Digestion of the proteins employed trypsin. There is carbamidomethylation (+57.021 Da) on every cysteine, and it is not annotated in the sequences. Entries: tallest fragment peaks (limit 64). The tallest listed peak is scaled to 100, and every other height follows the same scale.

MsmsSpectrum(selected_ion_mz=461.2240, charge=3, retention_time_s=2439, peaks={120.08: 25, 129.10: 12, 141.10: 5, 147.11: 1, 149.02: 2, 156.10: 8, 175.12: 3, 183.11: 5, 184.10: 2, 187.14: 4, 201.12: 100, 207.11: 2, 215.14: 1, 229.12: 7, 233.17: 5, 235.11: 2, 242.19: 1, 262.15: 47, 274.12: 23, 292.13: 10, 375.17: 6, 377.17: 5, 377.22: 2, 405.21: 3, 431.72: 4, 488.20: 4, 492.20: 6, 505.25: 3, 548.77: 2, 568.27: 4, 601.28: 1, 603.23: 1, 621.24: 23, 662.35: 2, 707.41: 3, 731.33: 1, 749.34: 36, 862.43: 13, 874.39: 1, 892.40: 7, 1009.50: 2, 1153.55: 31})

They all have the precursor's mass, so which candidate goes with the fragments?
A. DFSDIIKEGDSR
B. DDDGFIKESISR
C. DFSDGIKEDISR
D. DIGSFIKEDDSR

Answer: D, DIGSFIKEDDSR. b and y ions matched: 3 for A, 2 for B, 3 for C and 14 for D.

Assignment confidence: confident, 99%
Fragment assignments: 120.08 = imm(F) | 175.12 = y1 | 201.12 = a2 | 207.11 = internal-SF-CO | 229.12 = b2 | 235.11 = internal-SF | 242.19 = internal-IK | 262.15 = y2 | 274.12 = internal-GSF-H2O | 292.13 = internal-GSF | 375.17 = y6 2+ | 377.17 = y3 | 405.21 = internal-IGSF | 431.72 = y7 2+ | 488.20 = internal-KEDD | 492.20 = y4 | 505.25 = y8 2+ | 548.77 = y9 2+ | 568.27 = y10-H2O 2+ | 603.23 = y5-H2O | 621.24 = y5 | 731.33 = y6-H2O | 749.34 = y6 | 862.43 = y7 | 1009.50 = y8 | 1153.55 = y10